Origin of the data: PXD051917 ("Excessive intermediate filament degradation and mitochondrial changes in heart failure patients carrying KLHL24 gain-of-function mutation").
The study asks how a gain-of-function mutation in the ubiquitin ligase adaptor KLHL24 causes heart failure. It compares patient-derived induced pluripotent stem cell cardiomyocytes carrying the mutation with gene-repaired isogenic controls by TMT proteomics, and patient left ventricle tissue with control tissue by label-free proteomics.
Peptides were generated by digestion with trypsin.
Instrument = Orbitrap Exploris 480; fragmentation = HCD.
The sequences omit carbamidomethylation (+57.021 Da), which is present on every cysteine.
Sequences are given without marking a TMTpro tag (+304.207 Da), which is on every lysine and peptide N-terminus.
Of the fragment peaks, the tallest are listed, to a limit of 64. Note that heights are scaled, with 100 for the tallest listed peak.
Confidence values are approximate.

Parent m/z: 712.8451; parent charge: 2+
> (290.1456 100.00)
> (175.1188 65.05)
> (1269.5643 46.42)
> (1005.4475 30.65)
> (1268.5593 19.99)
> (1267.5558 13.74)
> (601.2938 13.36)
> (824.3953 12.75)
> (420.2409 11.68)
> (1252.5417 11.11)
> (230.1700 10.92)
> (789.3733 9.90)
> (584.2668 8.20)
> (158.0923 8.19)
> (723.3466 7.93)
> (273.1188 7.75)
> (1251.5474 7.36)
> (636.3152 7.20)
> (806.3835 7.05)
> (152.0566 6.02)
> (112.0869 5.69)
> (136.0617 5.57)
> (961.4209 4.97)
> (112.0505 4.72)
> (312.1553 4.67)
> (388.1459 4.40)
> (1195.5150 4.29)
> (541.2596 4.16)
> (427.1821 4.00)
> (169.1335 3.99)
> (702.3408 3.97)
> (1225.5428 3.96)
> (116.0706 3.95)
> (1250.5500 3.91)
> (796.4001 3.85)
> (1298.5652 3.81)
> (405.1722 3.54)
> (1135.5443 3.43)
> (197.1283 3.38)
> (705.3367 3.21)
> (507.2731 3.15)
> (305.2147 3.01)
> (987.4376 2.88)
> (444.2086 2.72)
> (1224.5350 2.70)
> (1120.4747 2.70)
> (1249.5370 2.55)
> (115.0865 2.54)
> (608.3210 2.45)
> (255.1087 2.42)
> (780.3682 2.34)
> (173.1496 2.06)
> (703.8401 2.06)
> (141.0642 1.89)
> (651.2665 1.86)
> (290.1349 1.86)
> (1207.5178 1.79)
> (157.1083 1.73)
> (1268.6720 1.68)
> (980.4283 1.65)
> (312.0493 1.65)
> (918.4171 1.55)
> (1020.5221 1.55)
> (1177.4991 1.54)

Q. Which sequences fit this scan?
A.
  DSESTPVDDR - 99%

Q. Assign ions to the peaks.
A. 112.0869: Imm-R-NH3, 157.1083: y1-H2O, 158.0923: y1-NH3, 169.1335: int(PV-CO), 175.1188: y1, 197.1283: int(PV), 273.1188: y2-NH3, 290.1456: y2, 305.2147: cleaved tag, 312.1553: int(PVD), 388.1459: y3-NH3, 405.1722: y3, 420.2409: b1, 427.1821: int(PVDD), 507.2731: b2, 584.2668: y5-NH3, 601.2938: y5, 608.3210: a3, 636.3152: b3, 702.3408: y6, 703.8401: prec-H2O++, 705.3367: b4-H2O, 723.3466: b4, 789.3733: y7, 796.4001: a5, 806.3835: b5-H2O, 824.3953: b5, 918.4171: y8, 987.4376: y9-H2O, 1005.4475: y9, 1020.5221: b7, 1135.5443: b8

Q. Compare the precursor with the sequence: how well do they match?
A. +0.3 ppm, based on a calculated m/z of 712.8449.